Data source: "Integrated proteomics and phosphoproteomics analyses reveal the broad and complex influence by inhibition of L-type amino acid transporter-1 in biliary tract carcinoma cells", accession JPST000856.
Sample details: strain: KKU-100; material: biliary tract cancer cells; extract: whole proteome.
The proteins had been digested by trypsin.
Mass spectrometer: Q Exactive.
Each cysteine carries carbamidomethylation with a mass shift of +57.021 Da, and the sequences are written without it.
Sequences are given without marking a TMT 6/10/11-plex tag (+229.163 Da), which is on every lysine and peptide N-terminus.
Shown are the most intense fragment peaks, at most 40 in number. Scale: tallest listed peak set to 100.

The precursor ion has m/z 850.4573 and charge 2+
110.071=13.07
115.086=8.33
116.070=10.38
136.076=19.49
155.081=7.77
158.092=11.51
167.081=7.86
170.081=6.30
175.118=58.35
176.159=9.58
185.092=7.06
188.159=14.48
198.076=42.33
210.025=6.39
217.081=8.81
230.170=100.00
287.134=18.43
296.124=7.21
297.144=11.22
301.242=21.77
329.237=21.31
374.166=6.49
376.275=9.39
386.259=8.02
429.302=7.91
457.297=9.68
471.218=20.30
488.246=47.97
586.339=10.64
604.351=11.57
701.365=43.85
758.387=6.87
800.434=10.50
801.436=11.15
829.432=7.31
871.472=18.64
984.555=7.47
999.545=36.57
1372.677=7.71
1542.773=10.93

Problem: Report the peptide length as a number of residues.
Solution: Residue count: 14.

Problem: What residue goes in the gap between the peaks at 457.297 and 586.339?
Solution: A difference of 129.042 is observed; it matches glutamate (E), residue mass 129.043.

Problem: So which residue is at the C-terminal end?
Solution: Arginine (R).

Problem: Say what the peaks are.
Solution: 175.118 -> y1 | 488.246 -> y4 | 999.545 -> y9 | 329.237 -> b1 | 386.259 -> b2 | 457.297 -> b3 | 586.339 -> b4 | 701.365 -> b5 | 800.434 -> b6 | 871.472 -> b7 | 984.555 -> b8 | 158.092 -> y1-NH3 | 287.134 -> y2-NH3 | 374.166 -> y3-NH3 | 471.218 -> y4-NH3 | 301.242 -> a1 | 429.302 -> a3 | 167.081 -> int. PS-H2O | 185.092 -> int. PS | 217.081 -> int. SE | 230.170 -> whole tag

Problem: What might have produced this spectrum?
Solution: VGAEN(+0.98)VAIVEPSER
Conf.: confident, 99%

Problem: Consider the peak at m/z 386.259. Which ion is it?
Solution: m/z 386.259 is due to b2, that is, the first 2 residues (VG), charge 1+.

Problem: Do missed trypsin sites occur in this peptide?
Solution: It has none.

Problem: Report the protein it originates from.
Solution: Sulfide:quinone oxidoreductase, mitochondrial (SQOR, Q9Y6N5), residues 66 to 79.

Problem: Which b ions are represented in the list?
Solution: b1, b2, b3, b4, b5, b6, b7 and b8.